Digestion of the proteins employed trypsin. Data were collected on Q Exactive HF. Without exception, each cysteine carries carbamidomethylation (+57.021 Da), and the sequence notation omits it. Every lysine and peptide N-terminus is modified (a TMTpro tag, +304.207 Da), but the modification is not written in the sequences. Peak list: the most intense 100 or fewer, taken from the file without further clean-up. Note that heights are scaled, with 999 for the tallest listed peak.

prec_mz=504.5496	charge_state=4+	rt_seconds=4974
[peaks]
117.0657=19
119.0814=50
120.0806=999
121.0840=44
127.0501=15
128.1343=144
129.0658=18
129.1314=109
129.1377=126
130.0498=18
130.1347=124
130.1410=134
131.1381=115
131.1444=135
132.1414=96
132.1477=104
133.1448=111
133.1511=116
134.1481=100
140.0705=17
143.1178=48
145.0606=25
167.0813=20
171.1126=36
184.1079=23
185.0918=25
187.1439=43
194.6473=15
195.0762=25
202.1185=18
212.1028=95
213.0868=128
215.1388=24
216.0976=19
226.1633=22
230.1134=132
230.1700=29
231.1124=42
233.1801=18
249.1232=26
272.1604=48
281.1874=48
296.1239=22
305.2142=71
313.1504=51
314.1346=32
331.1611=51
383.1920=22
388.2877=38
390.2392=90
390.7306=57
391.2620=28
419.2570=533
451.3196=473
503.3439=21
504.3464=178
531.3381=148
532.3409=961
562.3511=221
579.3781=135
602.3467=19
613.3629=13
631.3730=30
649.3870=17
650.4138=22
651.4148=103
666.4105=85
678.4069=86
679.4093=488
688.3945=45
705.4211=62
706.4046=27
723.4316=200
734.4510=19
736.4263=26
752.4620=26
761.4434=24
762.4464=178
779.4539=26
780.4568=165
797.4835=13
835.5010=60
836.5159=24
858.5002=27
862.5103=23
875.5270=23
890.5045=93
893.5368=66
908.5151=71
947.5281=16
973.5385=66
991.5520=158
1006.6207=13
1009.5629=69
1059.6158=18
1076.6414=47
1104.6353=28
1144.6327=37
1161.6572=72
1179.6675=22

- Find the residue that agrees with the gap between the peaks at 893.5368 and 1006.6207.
  Subtraction gives 113.0839, which matches the residue mass of leucine or isoleucine (L/I) (113.0841).

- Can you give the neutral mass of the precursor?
  The m/z less the proton mass (1.00728), all multiplied by 4, is 2014.169 Da.

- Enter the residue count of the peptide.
  13 amino acid residues.

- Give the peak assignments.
  451.3196,y1
226.1633,y1^2
579.3781,y2
666.4105,y3
723.4316,y4
836.5159,y5
893.5368,y6
1006.6207,y7
419.2570,b1
532.3409,b2
679.4093,b3
780.4568,b4
908.5151,b5
1009.5629,b6
1179.6675,b8
562.3511,y2-NH3
649.3870,y3-NH3
705.4211,y4-H2O
706.4046,y4-NH3
875.5270,y6-H2O
762.4464,b4-H2O
890.5045,b5-H2O
991.5520,b6-H2O
1104.6353,b7-H2O
1161.6572,b8-H2O
391.2620,a1
651.4148,a3
752.4620,a4
117.0657,internal GS-CO
127.0501,internal GS-H2O
143.1178,internal LG-CO
145.0606,internal GS
171.1126,internal LG
187.1439,internal TL-CO
202.1185,internal TQ-CO
212.1028,internal TQ-H2O
215.1388,internal TL
216.0976,internal SQ
230.1134,internal TQ
231.1124,internal FT-H2O
249.1232,internal FT
272.1604,internal TLG
313.1504,internal TQT-H2O
331.1611,internal TQT
120.0806,imm F
305.2142,whole tag
128.1343,tag reporter
129.1314,tag reporter
129.1377,tag reporter
130.1347,tag reporter
130.1410,tag reporter
131.1381,tag reporter
131.1444,tag reporter
132.1414,tag reporter
132.1477,tag reporter
133.1448,tag reporter
133.1511,tag reporter
134.1481,tag reporter
121.0840,imm F iso1

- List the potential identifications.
  NLFTQTLGLGSQK 0.99

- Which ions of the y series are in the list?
  y1, y2, y3, y4, y5, y6 and y7.

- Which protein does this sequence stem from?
  NAD-dependent protein deacetylase sirtuin-2 (Sirt2, Q5RJQ4), residues 6 to 18.

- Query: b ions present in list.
  b1, b2, b3, b4, b5, b6 and b8.